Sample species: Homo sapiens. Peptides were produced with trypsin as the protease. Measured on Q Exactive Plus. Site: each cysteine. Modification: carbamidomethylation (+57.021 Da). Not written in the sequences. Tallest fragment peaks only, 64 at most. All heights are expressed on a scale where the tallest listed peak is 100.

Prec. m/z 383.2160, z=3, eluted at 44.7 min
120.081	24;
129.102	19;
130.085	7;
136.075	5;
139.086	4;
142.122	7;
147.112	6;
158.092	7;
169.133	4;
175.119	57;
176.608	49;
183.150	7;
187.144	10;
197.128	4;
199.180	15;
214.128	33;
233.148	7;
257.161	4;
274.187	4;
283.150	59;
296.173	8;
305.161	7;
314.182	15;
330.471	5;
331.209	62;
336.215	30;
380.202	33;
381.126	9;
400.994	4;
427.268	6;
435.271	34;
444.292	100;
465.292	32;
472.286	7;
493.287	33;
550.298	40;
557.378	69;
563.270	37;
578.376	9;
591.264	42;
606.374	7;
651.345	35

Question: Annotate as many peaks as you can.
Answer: y1-NH3 (158.09); y1 (175.12); b2 (214.13); y2-NH3 (257.16); y2 (274.19); b3-H3PO4 (283.15); y3-NH3 (314.18); y3 (331.21); b4-H3PO4 (380.20); b3 (381.13); y4-NH3 (427.27); y4 (444.29); b5-H3PO4 (493.29); y5 (557.38); a5 (563.27); b5 (591.26); b6-H3PO4 (606.37)

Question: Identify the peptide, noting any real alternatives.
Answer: RGS[Phospho]PLLIGVR
How sure: 0.99

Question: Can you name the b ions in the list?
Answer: b2, b3 and b5.

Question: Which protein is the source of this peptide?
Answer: Glutamine--fructose-6-phosphate aminotransferase [isomerizing] 1 (GFPT1, Q06210), residues 203 to 212 (not unique: other genes encoding it, 1).